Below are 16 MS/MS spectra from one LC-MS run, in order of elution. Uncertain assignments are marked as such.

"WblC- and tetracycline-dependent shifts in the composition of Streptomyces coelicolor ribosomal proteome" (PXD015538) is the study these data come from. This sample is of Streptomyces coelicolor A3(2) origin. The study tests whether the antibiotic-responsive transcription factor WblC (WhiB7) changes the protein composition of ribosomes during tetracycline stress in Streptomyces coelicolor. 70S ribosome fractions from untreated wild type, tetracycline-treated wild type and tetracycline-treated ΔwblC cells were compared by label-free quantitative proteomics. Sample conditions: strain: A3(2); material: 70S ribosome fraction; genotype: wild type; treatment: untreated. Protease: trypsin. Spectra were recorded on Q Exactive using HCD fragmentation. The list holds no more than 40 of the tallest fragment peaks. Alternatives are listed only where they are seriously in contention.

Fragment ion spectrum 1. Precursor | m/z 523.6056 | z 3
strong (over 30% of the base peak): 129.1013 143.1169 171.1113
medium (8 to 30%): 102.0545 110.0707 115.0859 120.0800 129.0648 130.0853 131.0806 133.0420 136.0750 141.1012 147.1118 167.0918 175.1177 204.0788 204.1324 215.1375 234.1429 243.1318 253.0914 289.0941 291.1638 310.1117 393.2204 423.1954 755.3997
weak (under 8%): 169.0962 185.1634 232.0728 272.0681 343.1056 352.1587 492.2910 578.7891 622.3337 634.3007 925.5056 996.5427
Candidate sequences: {"AVLEC(+57.02)AGIH(+57.02)DVLSK": "65%", "AVLEC(+57.02)AGIHD(+57.02)VLSK": "10%"}
The peaks do not settle the modification site.
Peak labels, taking the likeliest candidate: y1 (147.1118); y2 (234.1429); y6 (755.3997); y8 (925.5056); y9 (996.5427); y10++ (578.7891); b2 (171.1113); y1-H2O (129.1013); y1-NH3 (130.0853); y4-NH3++ (215.1375); y11-H2O++ (634.3007); a2 (143.1169); AG internal (129.0648); C(+57.02)A-CO internal (204.0788); C(+57.02)A internal (232.0728); LE internal (243.1318); C(+57.02)AG internal (289.0941); H(+57.02)D internal (310.1117); IH(+57.02)D internal (423.1954); imm(E) (102.0545); imm(H) (110.0707); imm(C(cam)) (133.0420)

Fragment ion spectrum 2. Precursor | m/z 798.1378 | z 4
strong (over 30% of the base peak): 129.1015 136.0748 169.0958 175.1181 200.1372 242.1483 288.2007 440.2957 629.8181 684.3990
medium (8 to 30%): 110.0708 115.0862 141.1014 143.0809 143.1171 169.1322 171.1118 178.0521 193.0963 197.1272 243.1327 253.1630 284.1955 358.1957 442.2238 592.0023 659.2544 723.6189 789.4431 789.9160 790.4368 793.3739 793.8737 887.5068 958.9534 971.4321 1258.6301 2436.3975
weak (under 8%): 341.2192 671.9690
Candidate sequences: {"AAVAELQGQGYALPAYPDDPKTDEERDIR as its M+1 isotope": "85%"}
Peak labels: y1 (175.1181); y2 (288.2007); y10 (1258.6301); y10++ (629.8181); y13++ (793.3739); y16++ (958.9534); b2 (143.0809); b3 (242.1483); b5 (442.2238); a2 (115.0862); PA-CO internal (141.1014); AV-CO internal (143.1171); PA internal (169.0958); AV internal (171.1118); EL internal (243.1327); imm(Y) (136.0748); y13++ isotope (793.8737)

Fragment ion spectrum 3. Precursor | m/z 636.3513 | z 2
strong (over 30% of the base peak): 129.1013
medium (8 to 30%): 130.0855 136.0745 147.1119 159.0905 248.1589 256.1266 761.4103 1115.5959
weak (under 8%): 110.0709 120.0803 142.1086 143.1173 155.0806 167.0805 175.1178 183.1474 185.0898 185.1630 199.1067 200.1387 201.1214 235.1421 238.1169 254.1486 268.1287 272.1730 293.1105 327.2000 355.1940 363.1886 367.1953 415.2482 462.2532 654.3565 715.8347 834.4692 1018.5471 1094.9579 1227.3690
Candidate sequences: {"(+57.02)-VPSAVWIVDTK": "90%"}
Peak labels: y1 (147.1119); y2 (248.1589); y3 (363.1886); y4 (462.2532); y6 (761.4103); y9 (1018.5471); y10 (1115.5959); b2 (254.1486); y1-NH3 (130.0855); a1 (129.1013); PS-H2O internal (167.0805); PS internal (185.0898); PSA-H2O internal (238.1169); PSA internal (256.1266); PSAV internal (355.1940); PSAVWI internal (654.3565); imm(W) (159.0905)

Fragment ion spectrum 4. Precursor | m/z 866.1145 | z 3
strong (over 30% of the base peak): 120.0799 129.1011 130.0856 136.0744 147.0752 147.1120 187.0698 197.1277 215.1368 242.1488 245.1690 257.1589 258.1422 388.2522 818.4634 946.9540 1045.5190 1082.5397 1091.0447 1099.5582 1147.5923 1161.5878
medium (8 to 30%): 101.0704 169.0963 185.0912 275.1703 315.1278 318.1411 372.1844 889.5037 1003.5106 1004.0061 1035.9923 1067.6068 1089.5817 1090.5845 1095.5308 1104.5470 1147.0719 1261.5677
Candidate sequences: {"TSGGGKDFELVGEQVEAAPYGIAVAK as its M+3 isotope": "60%"}
Peak labels: y1 (147.1120); y4 (388.2522); y8 (818.4634); y9 (889.5037); y11 (1089.5817); y1-H2O (129.1011); y1-NH3 (130.0856); GIA internal (242.1488); GEQ internal (315.1278); PYG internal (318.1411); imm(Q) (101.0704); imm(F) (120.0799); imm(Y) (136.0744); y11 isotope (1090.5845)

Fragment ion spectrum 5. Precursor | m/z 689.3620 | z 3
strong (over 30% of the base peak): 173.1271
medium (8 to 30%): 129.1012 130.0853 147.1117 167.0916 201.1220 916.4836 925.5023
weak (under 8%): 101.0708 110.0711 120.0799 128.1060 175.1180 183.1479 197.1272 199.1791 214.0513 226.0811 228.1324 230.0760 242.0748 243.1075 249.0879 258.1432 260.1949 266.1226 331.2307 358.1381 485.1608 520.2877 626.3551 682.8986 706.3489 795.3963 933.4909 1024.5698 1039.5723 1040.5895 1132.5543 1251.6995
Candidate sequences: {"SLGSDNQINIVH(+57.02)ATVEALK": "60%", "SLGSDNQINIVHATVE(+57.02)ALK": "10%"}
The peaks do not settle the modification site.
Peak labels, taking the likeliest candidate: y1 (147.1117); y2 (260.1949); y3 (331.2307); y8 (925.5023); y9 (1024.5698); y11 (1251.6995); y11++ (626.3551); y12++ (682.8986); y17++ (933.4909); b2 (201.1220); b3 (258.1432); y1-H2O (129.1012); y1-NH3 (130.0853); b15-NH3++ (795.3963); a2 (173.1271); IN internal (228.1324); DN internal (230.0760); NQ internal (243.1075); H(+57.02)A internal (266.1226); imm(Q) (101.0708); imm(H) (110.0711)

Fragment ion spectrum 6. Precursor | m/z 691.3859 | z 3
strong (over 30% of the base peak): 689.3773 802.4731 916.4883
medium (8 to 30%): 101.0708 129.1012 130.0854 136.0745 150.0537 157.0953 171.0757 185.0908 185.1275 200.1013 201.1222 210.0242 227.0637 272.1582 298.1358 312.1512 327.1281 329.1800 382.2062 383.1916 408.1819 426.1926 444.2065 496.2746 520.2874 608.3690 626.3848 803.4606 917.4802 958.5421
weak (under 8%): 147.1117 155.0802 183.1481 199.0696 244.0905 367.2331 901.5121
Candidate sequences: {"QSLALLAQDTAGVIPSSTAVK as its M+2 isotope": "90%"}
Peak labels: y1 (147.1117); y7 (689.3773); y10 (958.5421); b3 (329.1800); b6 (626.3848); y1-H2O (129.1012); y1-NH3 (130.0854); y4-NH3++ (201.1222); b2-NH3 (199.0696); b3-NH3 (312.1512); b4-H2O (382.2062); b4-NH3 (383.1916); b5-NH3 (496.2746); b6-H2O (608.3690); a1 (101.0708); GV internal (157.0953); PS internal (185.0908); LA internal (185.1275); AQ internal (200.1013); QD internal (244.0905); SLA internal (272.1582); GVIP internal (367.2331); PSSTA internal (444.2065)

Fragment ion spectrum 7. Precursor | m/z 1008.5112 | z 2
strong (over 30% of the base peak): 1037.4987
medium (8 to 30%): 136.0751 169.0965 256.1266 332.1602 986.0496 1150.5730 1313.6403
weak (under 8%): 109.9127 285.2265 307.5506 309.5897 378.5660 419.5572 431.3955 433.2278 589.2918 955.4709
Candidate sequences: {"IASPAYVYLPPEYFQTR as its M+1 isotope": "60%"}
Peak labels: y8 (1037.4987); y9 (1150.5730); y10 (1313.6403); PA internal (169.0965); ASP internal (256.1266); PAY internal (332.1602); imm(Y) (136.0751)

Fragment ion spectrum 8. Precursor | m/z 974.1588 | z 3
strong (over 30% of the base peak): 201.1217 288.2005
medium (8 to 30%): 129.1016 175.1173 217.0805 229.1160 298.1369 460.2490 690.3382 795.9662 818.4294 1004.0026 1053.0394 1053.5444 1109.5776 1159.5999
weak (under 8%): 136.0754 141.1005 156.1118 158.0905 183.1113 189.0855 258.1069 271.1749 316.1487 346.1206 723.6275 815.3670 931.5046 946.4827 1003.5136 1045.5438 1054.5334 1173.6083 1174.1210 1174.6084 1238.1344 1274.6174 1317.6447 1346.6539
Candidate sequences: {"DLSEEQLVAIREYVDNNIKTEGDLR as its M+1 isotope": "99%"}
Peak labels: y1 (175.1173); y2 (288.2005); y4 (460.2490); y6 (690.3382); y7 (818.4294); y8 (931.5046); y9 (1045.5438); y10 (1159.5999); y11 (1274.6174); y17++ (1003.5136); y18++ (1053.0394); y19++ (1109.5776); y20++ (1173.6083); y21++ (1238.1344); b2 (229.1160); b3 (316.1487); b7 (815.3670); y1-NH3 (158.0905); y2-NH3 (271.1749); b3-H2O (298.1369); a2 (201.1217); SE-CO internal (189.0855); SE internal (217.0805); EQ internal (258.1069); SEE internal (346.1206); imm(Y) (136.0754); y18++ isotope (1053.5444)

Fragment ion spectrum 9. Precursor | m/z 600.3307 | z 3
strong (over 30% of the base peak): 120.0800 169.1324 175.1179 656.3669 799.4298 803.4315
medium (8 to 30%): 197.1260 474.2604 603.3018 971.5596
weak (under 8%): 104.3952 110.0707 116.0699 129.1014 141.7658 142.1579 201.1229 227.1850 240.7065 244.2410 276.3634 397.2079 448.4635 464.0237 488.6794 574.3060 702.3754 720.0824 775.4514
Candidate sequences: {"RLASIDFPVPVEALDR as its M+1 isotope": "90%"}
Peak labels: y1 (175.1179); y4 (474.2604); y5 (603.3018); y6 (702.3754); y7 (799.4298); b6 (656.3669); b7 (803.4315); PV-CO internal (169.1324); PV internal (197.1260); SI internal (201.1229); PVEA internal (397.2079); imm(F) (120.0800)

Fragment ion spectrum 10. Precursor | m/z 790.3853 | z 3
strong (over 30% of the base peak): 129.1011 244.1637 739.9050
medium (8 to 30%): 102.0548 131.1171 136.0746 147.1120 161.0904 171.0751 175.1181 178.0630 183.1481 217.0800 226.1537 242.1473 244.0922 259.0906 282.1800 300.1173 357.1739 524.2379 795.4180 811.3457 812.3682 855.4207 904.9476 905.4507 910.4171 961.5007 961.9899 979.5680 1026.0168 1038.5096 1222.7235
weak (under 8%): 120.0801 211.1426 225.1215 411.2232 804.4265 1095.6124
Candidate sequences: {"TSEELVSALGDLDKVSAEYADR as its M+1 isotope": "90%"}
Peak labels: y1 (175.1181); y4 (524.2379); y7 (811.3457); y8 (910.4171); y9 (1038.5096); y16++ (855.4207); y17++ (904.9476); y18++ (961.5007); y19++ (1026.0168); b2-H2O (171.0751); b3-H2O (300.1173); a2 (161.0904); ALG internal (242.1473); ALGD internal (357.1739); imm(E) (102.0548); imm(Y) (136.0746); y17++ isotope (905.4507)

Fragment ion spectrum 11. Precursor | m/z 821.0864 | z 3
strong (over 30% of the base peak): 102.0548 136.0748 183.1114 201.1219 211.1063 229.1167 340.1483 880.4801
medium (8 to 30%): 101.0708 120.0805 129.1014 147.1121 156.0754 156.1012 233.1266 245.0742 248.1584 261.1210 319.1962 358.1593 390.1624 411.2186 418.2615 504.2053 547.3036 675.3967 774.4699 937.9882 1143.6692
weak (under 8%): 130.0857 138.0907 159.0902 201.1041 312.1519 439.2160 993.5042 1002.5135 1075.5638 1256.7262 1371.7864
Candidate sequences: {"EVEVEDPYENLGAQLVKEVATK as its M+1 isotope": "99%"}
Peak labels: y1 (147.1121); y2 (248.1584); y3 (319.1962); y4 (418.2615); y5 (547.3036); y6 (675.3967); y7 (774.4699); y11 (1143.6692); y16++ (880.4801); y17++ (937.9882); y18++ (1002.5135); b2 (229.1167); b3 (358.1593); y1-H2O (129.1014); y1-NH3 (130.0857); y18-H2O++ (993.5042); b2-H2O (211.1063); b3-H2O (340.1483); b4-H2O (439.2160); a1 (102.0548); a2 (201.1219); PY-CO internal (233.1266); ED internal (245.0742); PY internal (261.1210); PYE internal (390.1624); PYEN internal (504.2053); imm(Q) (101.0708); imm(Y) (136.0748)

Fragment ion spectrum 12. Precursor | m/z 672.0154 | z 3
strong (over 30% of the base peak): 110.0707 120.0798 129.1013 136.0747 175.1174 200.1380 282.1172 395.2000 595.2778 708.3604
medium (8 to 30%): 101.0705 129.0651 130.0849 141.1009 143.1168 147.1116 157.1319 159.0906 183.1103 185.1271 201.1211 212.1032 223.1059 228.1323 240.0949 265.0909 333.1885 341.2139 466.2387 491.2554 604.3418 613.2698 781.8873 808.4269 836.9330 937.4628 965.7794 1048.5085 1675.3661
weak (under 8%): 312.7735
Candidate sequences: {"(+57.02)-SHIAEILQQEGFITGWK": "60%", "SH(+57.02)IAEILQQEGFITGWK": "15%"}
The peaks do not settle the modification site.
Peak labels, taking the likeliest candidate: y1 (147.1116); y2 (333.1885); y4 (491.2554); y5 (604.3418); y7 (808.4269); y8 (937.4628); b2 (282.1172); b3 (395.2000); b4 (466.2387); b5 (595.2778); b6 (708.3604); y1-H2O (129.1013); y1-NH3 (130.0849); y9-NH3 (1048.5085); IA-CO internal (157.1319); IA internal (185.1271); imm(Q) (101.0705); imm(H) (110.0707); imm(F) (120.0798); imm(W) (159.0906)

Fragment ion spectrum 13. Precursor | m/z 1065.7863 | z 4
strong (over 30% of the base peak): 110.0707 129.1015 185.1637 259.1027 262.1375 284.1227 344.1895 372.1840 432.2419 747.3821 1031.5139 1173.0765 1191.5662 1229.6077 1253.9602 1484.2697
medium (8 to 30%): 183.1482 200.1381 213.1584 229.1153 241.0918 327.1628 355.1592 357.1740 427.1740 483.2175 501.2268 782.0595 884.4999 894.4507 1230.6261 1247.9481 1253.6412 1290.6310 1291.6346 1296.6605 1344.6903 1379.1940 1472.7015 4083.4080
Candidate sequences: {"GSNLEFSLGYSHPILVEAPEGITFKVEN(+0.98)PTHFSVEGIDK as its M+1 isotope": "75%", "GSNLEFSLGYSHPILVEAPEGITFKVENPTHFSVEGIDK as its M+2 isotope": "15%"}
Either deamidation, or the instrument picked a heavier isotope.
Peak labels, taking the likeliest candidate: y2 (262.1375); y4 (432.2419); y7 (747.3821); y8 (894.4507); y9 (1031.5139); y11 (1229.6077); y21++ (1173.0765); y25++ (1379.1940); y27++ (1484.2697); y34+++ (1253.6412); b3 (259.1027); b4 (372.1840); b5 (501.2268); y1-H2O (129.1015); b3-H2O (241.0918); b4-NH3 (355.1592); b5-H2O (483.2175); a4 (344.1895); LV-CO internal (185.1637); LV internal (213.1584); VE internal (229.1153); PEG internal (284.1227); NLE internal (357.1740); imm(H) (110.0707)

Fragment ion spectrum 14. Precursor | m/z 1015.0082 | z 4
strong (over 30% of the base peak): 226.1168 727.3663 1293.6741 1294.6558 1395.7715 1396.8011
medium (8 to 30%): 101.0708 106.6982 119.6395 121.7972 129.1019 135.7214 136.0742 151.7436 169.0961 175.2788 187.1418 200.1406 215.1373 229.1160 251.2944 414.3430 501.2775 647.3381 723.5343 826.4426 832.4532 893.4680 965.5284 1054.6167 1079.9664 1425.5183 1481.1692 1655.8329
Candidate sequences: {"TIEEVDLPDGGTATVEEPPVVEELEIPQIEVPEPTAGR as its M+2 isotope": "60%"}
Peak labels: y5 (501.2775); y7 (727.3663); y8 (826.4426); y12 (1293.6741); y12++ (647.3381); b2 (215.1373); a2 (187.1418); imm(Q) (101.0708)

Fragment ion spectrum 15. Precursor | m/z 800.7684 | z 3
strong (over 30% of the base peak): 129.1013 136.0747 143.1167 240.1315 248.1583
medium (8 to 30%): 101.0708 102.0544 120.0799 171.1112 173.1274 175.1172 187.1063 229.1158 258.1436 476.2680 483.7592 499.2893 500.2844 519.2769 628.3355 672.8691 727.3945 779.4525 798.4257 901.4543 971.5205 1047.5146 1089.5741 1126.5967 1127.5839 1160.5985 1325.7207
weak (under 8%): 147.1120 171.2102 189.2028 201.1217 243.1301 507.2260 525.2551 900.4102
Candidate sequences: {"GIEKAVEAVSAALLEQAKDVETK as its M+1 isotope": "99%"}
Peak labels: y1 (147.1120); y2 (248.1583); y4 (476.2680); y9 (1047.5146); y10 (1160.5985); y12++ (672.8691); b2 (171.1112); b5 (499.2893); b7 (727.3945); b8 (798.4257); b12 (1126.5967); y1-H2O (129.1013); y8-NH3 (901.4543); y11-H2O++ (628.3355); b10-H2O++ (483.7592); b11-H2O++ (519.2769); a2 (143.1167); AVS-H2O internal (240.1315); AVS internal (258.1436); imm(Q) (101.0708); imm(E) (102.0544)

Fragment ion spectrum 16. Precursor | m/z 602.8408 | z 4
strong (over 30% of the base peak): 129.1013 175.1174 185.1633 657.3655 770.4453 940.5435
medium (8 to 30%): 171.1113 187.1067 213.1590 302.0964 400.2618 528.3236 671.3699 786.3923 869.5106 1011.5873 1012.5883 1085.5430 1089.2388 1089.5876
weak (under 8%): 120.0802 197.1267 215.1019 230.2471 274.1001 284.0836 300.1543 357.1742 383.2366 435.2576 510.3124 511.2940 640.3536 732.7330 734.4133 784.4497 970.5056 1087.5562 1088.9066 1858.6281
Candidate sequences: {"LVDGELGSKVLADVAAVLEQPKR as its M+1 isotope": "90%"}
Peak labels: y1 (175.1174); y3 (400.2618); y4 (528.3236); y5 (657.3655); y6 (770.4453); y7 (869.5106); y7++ (435.2576); y8 (940.5435); y9 (1011.5873); b2 (213.1590); b15++ (734.4133); y3-NH3 (383.2366); y4-H2O (510.3124); y4-NH3 (511.2940); y5-NH3 (640.3536); y21-NH3++ (1089.5876); a2 (185.1633); LG internal (171.1113); VD-CO internal (187.1067); VD internal (215.1019); DGE-H2O internal (284.0836); GEL internal (300.1543); DGE internal (302.0964); GELG internal (357.1742); y9 isotope (1012.5883)